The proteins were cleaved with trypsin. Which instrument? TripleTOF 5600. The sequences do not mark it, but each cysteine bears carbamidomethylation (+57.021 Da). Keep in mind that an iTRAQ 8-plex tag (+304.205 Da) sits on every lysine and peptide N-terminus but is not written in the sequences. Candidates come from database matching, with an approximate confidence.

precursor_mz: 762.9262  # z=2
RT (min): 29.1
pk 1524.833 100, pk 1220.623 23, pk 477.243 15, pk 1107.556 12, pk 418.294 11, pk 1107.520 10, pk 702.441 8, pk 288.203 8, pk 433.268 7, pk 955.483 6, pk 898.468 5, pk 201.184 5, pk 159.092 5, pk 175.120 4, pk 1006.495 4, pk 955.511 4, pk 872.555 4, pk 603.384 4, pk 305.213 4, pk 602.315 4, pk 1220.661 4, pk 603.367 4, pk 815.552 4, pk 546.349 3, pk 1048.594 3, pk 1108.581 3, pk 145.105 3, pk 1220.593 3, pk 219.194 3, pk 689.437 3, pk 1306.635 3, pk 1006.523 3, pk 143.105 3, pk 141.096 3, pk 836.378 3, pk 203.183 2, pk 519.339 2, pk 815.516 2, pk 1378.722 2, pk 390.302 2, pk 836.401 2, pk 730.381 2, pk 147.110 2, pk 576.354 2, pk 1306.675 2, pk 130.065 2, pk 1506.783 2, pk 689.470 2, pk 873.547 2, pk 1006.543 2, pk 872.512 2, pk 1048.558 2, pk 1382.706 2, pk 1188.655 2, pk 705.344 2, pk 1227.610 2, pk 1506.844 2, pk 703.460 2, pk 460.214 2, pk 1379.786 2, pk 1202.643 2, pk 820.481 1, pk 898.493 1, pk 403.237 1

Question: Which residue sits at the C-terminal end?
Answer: Arginine, symbol R.

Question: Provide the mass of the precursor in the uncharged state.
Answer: 1523.838 Da, i.e. (m/z − 1.00728) × 2.

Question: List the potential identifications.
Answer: LTGLMLDNTSR
Estimated probability: 0.99

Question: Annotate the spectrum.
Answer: prec+ at 1524.833 | y4+ at 477.243 | y10+ at 1107.556 | b1+ at 418.294 | y1+ at 175.120 | y9+ at 1006.495 | whole tag at 305.213 | b7+ at 1048.594 | b4+ at 689.437 | b2+ at 519.339 | a1+ at 390.302 | y7+ at 836.401 | b3+ at 576.354 | y6+ at 705.344 | y4-NH3+ at 460.214 | b5+ at 820.481